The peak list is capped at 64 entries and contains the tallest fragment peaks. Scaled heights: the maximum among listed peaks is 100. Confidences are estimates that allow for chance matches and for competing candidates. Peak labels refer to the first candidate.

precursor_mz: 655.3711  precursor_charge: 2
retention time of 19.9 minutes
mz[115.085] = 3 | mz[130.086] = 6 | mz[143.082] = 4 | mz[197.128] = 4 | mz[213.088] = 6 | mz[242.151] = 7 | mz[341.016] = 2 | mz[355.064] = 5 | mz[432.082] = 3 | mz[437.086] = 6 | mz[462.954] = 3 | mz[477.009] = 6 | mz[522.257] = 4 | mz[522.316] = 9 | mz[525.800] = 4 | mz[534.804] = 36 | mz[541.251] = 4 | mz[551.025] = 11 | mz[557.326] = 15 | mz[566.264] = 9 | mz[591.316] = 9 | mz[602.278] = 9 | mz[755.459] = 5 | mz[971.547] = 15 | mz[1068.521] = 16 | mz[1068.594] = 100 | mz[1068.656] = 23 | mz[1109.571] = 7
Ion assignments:
557.33,y_5
755.46,y_7 +VV
971.55,y_9 +DT
1068.59,y_10 +P
534.80,y_10++
143.08,b_2 +AA
242.15,b_3 +V
130.09,y_1-NH3
525.80,y_10-H2O++
115.09,a_2
197.13,internal VP
213.09,internal PD
Peptide call: AAVPDTVVEPALK - probable, 90%
Modified residues: none | Molecular formula: C59H100N14O19 | Explained intensity: 62% | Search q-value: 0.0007 | Source protein: Villin-1 (VIL1, P09327) | Residues: 238-250 | Taxon: Homo sapiens | Neutral mass: 1308.728 Da | Residues whose order the peaks leave open: D5-T6, E9-K13

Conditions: The sample is from Homo sapiens. Sample details: strain: Caco-2 (colon adenocarcinoma); material: cells; treatment: RB-8 peptide (LIIPATSTKFL); dose: 490.625 µg/mL; time: 24 h; medium: DMEM with 10% fetal bovine serum; method: nanoLC-Q-TOF shotgun proteomics. Proteolysis was carried out with trypsin.